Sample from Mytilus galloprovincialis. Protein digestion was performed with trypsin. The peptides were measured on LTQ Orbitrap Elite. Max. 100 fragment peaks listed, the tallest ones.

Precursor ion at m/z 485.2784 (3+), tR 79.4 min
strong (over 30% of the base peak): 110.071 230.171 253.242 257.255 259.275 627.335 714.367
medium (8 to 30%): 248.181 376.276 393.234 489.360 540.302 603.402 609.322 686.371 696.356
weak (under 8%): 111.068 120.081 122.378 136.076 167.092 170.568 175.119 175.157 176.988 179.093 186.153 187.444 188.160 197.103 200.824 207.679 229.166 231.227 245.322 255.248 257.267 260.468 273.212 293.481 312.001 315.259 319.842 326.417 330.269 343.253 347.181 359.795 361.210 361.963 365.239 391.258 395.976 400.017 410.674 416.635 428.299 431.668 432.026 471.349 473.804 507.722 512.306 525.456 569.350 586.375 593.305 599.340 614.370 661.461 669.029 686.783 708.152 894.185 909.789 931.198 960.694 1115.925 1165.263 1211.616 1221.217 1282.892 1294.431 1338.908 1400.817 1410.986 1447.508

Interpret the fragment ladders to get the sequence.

The precursor at m/z 485.2784 with charge 3+ has a neutral mass of 1452.813 Da.

Beginning at water plus a proton (19.018), read the y ions from the C-terminus:
y1 376.276: +357.258 = K(+229.16)
y2 489.360: +113.084 = L/I
y3 603.402: +114.042 = N
End of the y ladder to MH+: 850.42 = a stretch that the mass alone does not identify

b-ion series, N-terminus onward, starting at 1.007 (a proton):
b1 393.234: +392.227 = Y with the terminal +229.16
b2 540.302: +147.068 = F
b3 627.335: +87.033 = S
b4 714.367: +87.032 = S

Between the cleavages of b 714.367 and y 603.402, by the precursor mass: 137.06 = H

The matched peptide is (tmt)-YFSSHNLK(tmt), calculated mass 1452.813 Da. The mass differences alone cannot distinguish L from I.

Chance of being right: 99%
Peaks accounted for: {"110.071": "Imm-H", "120.081": "Imm-F", "136.076": "Imm-Y", "230.171": "intact tag", "365.239": "a1", "376.276": "y1", "393.234": "b1", "471.349": "y2-H2O", "489.360": "y2", "512.306": "a2", "540.302": "b2", "586.375": "y3-NH3", "599.340": "a3", "603.402": "y3", "609.322": "b3-H2O", "627.335": "b3", "686.371": "a4", "696.356": "b4-H2O", "714.367": "b4"}